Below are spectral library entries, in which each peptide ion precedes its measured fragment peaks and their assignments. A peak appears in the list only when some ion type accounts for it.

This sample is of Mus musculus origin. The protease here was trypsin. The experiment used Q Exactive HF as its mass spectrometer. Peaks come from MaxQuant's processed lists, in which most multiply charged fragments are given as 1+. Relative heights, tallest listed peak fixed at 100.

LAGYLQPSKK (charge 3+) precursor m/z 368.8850
147.113	58	y1
157.134	59	a2
185.129	20	b2
242.150	27	b3
292.129	21	int(AGY)
313.187	19	int(PSK)
377.219	25	a4
405.213	10	b4
459.293	100	y4
570.323	36	y5-NH3
700.438	11	y6
How sure: confident, 99%

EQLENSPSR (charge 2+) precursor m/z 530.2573
175.120	8	y1
215.139	6	int(LE-CO)
240.098	47	b2-H2O
241.083	12	b2-NH3
243.134	20	int(LE)
245.126	2	y2-NH3
258.109	25	b2
342.180	3	y3-NH3
353.182	26	b3-H2O
359.205	25	y3
446.236	34	y4
542.268	3	y5-H2O
543.251	12	y5-NH3
560.280	78	y5
672.294	5	y6-NH3
689.322	64	y6
802.408	100	y7
How sure: confident, 99%

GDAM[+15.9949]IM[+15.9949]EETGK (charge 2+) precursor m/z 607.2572
147.113	29	y1
186.125	15	y2-H2O
204.135	17	y2
244.093	52	b3
305.183	70	y3
373.117	12	b4-H2O
391.128	37	b4
434.226	17	y4
485.716	11	y8++
563.270	20	y5
575.260	14	parent-CH4SO++
646.307	22	y6-CH4SO
710.303	100	y6
759.392	27	y7-CH4SO
823.390	95	y7
977.463	37	y9-CH4SO
How sure: confident, 99%

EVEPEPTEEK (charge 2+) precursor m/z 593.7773
147.113	2	y1
181.097	3	int(PT-H2O)
199.108	10	int(PT)
201.124	35	a2
209.092	6	int(EP-H2O)
211.108	18	b2-H2O
227.103	15	int(EP)
229.118	14	b2
258.145	3	y2-H2O
276.156	6	y2
310.140	4	int(EPT-H2O)
328.150	4	int(EPT)
340.151	3	b3-H2O
358.161	2	b3
387.187	5	y3-H2O
405.196	4	y3
457.194	7	int(EPTE)
506.247	4	y4
554.246	3	int(PEPTE)
585.289	5	y5-H2O
603.299	71	y5
683.289	5	int(PEPTEE)
714.332	6	y6-H2O
732.344	4	y6
811.385	1	y7-H2O
829.394	100	y7
940.426	15	y8-H2O
958.438	12	y8
How sure: confident, 99%

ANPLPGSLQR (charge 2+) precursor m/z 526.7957
158.092	1	a2
169.061	2	b2-NH3
175.119	8	y1
183.149	18	int(PL-CO)
186.087	16	b2
201.123	2	int(SL)
211.144	9	int(PL)
283.140	9	b3
396.224	2	b4
560.314	2	y5
657.368	100	y6
770.453	2	y7
867.506	18	y8
How sure: confident, 99%